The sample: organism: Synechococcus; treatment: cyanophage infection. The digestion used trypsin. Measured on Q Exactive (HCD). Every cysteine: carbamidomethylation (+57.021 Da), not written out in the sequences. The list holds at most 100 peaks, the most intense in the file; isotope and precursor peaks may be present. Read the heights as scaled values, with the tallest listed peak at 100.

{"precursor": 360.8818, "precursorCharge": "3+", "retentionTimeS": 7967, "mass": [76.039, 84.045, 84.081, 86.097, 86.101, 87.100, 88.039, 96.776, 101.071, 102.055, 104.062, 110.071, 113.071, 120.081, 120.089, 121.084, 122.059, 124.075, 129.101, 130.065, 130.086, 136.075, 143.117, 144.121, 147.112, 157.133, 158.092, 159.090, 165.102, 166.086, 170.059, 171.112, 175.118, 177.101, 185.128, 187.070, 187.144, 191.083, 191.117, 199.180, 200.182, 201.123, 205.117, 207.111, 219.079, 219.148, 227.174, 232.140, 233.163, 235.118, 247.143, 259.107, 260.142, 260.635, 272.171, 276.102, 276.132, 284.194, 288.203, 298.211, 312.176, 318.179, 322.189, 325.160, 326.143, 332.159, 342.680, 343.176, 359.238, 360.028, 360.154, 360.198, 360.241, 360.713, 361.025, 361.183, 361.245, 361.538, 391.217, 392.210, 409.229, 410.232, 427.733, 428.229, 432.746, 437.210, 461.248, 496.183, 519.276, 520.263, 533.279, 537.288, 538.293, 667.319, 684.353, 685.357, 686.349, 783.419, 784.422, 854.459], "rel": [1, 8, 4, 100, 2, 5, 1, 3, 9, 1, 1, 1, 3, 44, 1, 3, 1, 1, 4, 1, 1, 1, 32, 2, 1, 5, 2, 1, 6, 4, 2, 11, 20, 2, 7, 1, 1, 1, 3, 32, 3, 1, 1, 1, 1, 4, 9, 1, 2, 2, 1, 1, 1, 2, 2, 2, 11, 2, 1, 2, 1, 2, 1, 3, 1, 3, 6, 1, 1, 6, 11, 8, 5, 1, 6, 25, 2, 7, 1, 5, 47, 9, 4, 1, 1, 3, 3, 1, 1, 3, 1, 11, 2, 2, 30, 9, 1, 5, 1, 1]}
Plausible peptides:
1. LLAVFQPHR [95%]
Modified residues: none | Formula: C51H81N15O11 | Calculated monoisotopic mass: 1079.6240 Da | Error: -0.4 ppm | Intensity explained: 74% | Observed mass: 1079.624 Da
Labelled peaks: 175.118 y1 | 312.176 y2 | 409.229 y3 | 205.117 y3²⁺ | 537.288 y4 | 684.353 y5 | 342.680 y5²⁺ | 783.419 y6 | 854.459 y7 | 427.733 y7²⁺ | 227.174 b2 | 298.211 b3 | 158.092 y1-NH3 | 391.217 y3-H2O | 519.276 y4-H2O | 520.263 y4-NH3 | 260.635 y4-NH3²⁺ | 199.180 a2 | 143.117 internal AV-CO | 157.133 internal LA-CO | 171.112 internal AV | 185.128 internal LA | 219.148 internal VF-CO | 235.118 internal PH | 247.143 internal VF | 276.132 internal FQ | 284.194 internal LAV | 318.179 internal AVF | 84.045 Imm-Q-NH3 | 86.097 Imm-L/I | 101.071 Imm-Q | 110.071 Imm-H | 120.081 Imm-F | 87.100 Imm-L/I iso1 | 121.084 Imm-F iso1 | 144.121 internal AV-CO iso1 | 200.182 a2 iso1 | 410.232 y3 iso1 | 538.293 y4 iso1 | 685.357 y5 iso1 | 784.422 y6 iso1